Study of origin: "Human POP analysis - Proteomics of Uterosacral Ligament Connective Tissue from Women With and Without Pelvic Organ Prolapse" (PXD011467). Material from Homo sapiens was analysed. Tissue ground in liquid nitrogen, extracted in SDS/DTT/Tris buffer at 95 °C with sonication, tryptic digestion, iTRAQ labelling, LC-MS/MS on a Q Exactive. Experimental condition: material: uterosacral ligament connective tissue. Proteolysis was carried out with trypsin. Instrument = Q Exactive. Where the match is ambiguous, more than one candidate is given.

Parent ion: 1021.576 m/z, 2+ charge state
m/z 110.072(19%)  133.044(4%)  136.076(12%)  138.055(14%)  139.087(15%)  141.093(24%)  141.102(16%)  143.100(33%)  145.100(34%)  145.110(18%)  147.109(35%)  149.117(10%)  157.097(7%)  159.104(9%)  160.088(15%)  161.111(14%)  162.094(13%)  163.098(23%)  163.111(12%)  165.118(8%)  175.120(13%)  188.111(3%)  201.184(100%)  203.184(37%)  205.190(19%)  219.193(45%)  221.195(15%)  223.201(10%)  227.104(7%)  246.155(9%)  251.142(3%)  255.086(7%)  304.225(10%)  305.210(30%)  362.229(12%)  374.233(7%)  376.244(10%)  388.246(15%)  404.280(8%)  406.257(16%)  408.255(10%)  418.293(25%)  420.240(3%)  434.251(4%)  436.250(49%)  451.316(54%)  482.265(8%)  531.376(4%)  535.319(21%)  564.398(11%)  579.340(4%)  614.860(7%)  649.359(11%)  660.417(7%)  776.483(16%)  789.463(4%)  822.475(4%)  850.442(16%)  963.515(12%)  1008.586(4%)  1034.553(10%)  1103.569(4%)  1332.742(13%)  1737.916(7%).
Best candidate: [+304.2054]-MVNSNLASVEELK[+304.2054]
Certainty: very strong, 99%
Calculated monoisotopic mass: 2041.1339 Da | Intensity explained: 23% | Bonds covered: 9 of 12 | Organism: Homo sapiens | Observed mass: 2041.137 Da
Marked peaks:
m/z 110.072(19%)[unassigned]  133.044(4%)[unassigned]  136.076(12%)[unassigned]  138.055(14%)[unassigned]  139.087(15%)[unassigned]  141.093(24%)[unassigned]  141.102(16%)[unassigned]  143.100(33%)[unassigned]  145.100(34%)[unassigned]  145.110(18%)[unassigned]  147.109(35%)[unassigned]  149.117(10%)[unassigned]  157.097(7%)[unassigned]  159.104(9%)[unassigned]  160.088(15%)[unassigned]  161.111(14%)[unassigned]  162.094(13%)[unassigned]  163.098(23%)[unassigned]  163.111(12%)[unassigned]  165.118(8%)[unassigned]  175.120(13%)[unassigned]  188.111(3%)[unassigned]  201.184(100%)[unassigned]  203.184(37%)[unassigned]  205.190(19%)[unassigned]  219.193(45%)[unassigned]  221.195(15%)[unassigned]  223.201(10%)[unassigned]  227.104(7%)[unassigned]  246.155(9%)[unassigned]  251.142(3%)[unassigned]  255.086(7%)[unassigned]  304.225(10%)[unassigned]  305.210(30%)[tag ion]  362.229(12%)[unassigned]  374.233(7%)[unassigned]  376.244(10%)[unassigned]  388.246(15%)[unassigned]  404.280(8%)[unassigned]  406.257(16%)[unassigned]  408.255(10%)[a1]  418.293(25%)[unassigned]  420.240(3%)[unassigned]  434.251(4%)[unassigned]  436.250(49%)[b1]  451.316(54%)[y1]  482.265(8%)[unassigned]  531.376(4%)[unassigned]  535.319(21%)[b2]  564.398(11%)[y2]  579.340(4%)[unassigned]  614.860(7%)[unassigned]  649.359(11%)[b3]  660.417(7%)[unassigned]  776.483(16%)[unassigned]  789.463(4%)[unassigned]  822.475(4%)[y4]  850.442(16%)[b5]  963.515(12%)[b6]  1008.586(4%)[y6]  1034.553(10%)[b7]  1103.569(4%)[b8-H2O]  1332.742(13%)[unassigned]  1737.916(7%)[unassigned].